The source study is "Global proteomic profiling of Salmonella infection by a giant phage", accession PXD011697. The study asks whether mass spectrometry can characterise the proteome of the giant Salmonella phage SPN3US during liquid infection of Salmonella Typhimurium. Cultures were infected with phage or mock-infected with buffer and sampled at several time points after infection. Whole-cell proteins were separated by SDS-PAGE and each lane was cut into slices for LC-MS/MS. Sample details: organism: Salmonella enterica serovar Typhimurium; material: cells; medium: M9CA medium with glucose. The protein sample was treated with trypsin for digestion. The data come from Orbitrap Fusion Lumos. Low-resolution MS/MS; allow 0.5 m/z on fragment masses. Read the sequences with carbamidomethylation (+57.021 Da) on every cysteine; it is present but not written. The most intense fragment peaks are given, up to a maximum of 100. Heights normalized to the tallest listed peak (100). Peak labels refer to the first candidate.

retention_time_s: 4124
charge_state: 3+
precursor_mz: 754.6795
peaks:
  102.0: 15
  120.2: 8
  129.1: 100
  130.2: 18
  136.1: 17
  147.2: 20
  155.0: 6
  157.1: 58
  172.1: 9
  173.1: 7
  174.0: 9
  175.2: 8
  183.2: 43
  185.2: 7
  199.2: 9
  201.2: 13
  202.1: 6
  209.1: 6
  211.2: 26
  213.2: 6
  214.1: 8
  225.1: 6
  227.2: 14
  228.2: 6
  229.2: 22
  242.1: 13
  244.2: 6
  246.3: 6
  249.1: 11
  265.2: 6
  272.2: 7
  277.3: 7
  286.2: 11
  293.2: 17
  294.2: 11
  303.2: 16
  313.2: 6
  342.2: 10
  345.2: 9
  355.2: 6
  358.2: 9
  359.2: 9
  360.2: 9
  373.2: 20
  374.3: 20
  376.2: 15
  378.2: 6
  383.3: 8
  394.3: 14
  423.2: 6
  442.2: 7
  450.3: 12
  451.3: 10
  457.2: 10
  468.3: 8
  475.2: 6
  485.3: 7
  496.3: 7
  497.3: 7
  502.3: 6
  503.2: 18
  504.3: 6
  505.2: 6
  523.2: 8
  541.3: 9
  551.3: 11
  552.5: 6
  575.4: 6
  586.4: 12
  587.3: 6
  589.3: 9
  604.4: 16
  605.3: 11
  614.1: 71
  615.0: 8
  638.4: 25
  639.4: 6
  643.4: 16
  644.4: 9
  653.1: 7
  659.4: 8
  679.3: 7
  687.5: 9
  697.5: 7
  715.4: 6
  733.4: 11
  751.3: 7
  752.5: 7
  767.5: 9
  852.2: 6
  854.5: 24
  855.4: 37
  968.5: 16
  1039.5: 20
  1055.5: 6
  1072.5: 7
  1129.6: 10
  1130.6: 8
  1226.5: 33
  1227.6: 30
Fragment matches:
120.2 → Imm-F
129.1 → a(2) or y(1)-H2O
136.1 → Imm-Y
147.2 → y(1)
157.1 → b(2)
229.2 → y(2)-NH3
246.3 → y(2)
286.2 → b(3) or y(3)-NH3
303.2 → y(3)
355.2 → a(4)
383.3 → b(4)
450.3 → y(4)
468.3 → a(5)
496.3 → b(5)
551.3 → y(5)
614.1 → y(11)²⁺
638.4 → y(6)
639.4 → y(6)+i
659.4 → b(6)
687.5 → y(12)²⁺
767.5 → y(7)
854.5 → y(8)
1055.5 → y(9)-NH3
1072.5 → y(9)
1129.6 → y(10)
1130.6 → y(10)+i
1226.5 → y(11)
1227.6 → y(11)+i
What it could be:
1. GVEPIYETM(+15.99)PGW(+31.99)SESTFGVK: 0.90
Modified residues: oxidation on M9 and dioxidation on W12 | Chemical formula: C101H148N22O35S | Error: -1.4 ppm | Explained intensity: 42% | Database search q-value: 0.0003 | Order taken from the database: G1-V2, E3-P4, E7-T8